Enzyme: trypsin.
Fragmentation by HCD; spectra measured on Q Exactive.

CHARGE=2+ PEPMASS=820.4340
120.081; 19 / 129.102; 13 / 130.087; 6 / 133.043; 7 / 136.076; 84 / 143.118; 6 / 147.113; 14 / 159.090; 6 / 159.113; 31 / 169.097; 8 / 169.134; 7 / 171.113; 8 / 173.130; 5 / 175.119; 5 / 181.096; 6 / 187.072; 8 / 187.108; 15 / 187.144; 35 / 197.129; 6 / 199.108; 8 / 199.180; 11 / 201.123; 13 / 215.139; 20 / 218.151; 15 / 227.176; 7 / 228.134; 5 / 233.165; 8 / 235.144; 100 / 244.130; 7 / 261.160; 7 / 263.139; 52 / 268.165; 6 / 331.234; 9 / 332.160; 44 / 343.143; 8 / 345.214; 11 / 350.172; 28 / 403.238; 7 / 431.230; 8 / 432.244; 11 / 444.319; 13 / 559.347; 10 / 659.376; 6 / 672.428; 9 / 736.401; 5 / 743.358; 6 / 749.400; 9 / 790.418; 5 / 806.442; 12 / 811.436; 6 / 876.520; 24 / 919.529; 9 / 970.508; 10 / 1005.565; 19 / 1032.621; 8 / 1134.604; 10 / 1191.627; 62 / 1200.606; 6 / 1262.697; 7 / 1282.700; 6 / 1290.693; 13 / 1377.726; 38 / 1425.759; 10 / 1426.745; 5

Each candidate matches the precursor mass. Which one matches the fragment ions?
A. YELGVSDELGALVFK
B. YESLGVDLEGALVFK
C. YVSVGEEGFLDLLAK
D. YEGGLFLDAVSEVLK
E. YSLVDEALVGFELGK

Option C, YVSVGEEGFLDLLAK. Per candidate, the matched b and y ions number 2 for A, 2 for B, 14 for C, 1 for D and 1 for E.

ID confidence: near certain
Peak identities:
mz,ion
235.14,a2
136.08,immonium Y
1191.63,y11
263.14,b2
332.16,b3-H2O
1377.73,y13
159.11,internal-VS-CO
350.17,b3
876.52,y8
120.08,immonium F
1005.57,y9
187.11,internal-VS
218.15,y2
147.11,y1
444.32,y4
1290.69,y12
129.10,y1-H2O
201.12,y2-NH3
199.18,internal-LL-CO
559.35,y5
1134.60,y10
672.43,y6
331.23,y3
169.10,internal-VS-H2O
233.17,internal-FL-CO
187.07,internal-GE
431.23,b4-H2O
244.13,internal-SVG
261.16,internal-FL
227.18,internal-LL
130.09,y1-NH3